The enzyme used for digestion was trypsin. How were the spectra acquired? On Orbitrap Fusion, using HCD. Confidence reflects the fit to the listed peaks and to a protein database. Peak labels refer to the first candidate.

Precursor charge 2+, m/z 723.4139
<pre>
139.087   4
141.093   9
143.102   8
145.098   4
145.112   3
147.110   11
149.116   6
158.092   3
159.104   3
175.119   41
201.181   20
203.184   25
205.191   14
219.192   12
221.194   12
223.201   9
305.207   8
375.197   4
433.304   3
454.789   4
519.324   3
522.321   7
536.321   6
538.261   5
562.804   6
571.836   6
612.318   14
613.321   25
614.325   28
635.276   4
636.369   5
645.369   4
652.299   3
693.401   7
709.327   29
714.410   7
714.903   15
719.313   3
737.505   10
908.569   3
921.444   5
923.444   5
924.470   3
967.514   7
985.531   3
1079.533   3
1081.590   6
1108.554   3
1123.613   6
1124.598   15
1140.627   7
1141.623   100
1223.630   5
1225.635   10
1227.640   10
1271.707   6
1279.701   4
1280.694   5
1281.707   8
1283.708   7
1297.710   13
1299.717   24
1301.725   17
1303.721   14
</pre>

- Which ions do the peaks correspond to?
  158.092 (y1-NH3+), 175.119 (y1+), 375.197 (y3+), 536.321 (b4++), 538.261 (y4+), 571.836 (b5++), 635.276 (y5-NH3+), 636.369 (b6++), 652.299 (y5+), 709.327 (y6+), 714.410 (parent-H2O++), 714.903 (parent-NH3++), 737.505 (b1+), 908.569 (b3+), 1271.707 (b6+)

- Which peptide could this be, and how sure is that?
  - [+304.2054]-K[+304.2054]GNYAER, almost certain

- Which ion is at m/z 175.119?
  Ion y1+ is the peak at m/z 175.119: the last residue (R), charge 1+.

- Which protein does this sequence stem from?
  Histone H2A (H2AC6, A0A4X1VFH0), residues 96 to 102; the same sequence is also encoded elsewhere (other genes: 23).

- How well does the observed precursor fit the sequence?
  Calculation gives m/z 723.4197, hence an error of -8.0 ppm.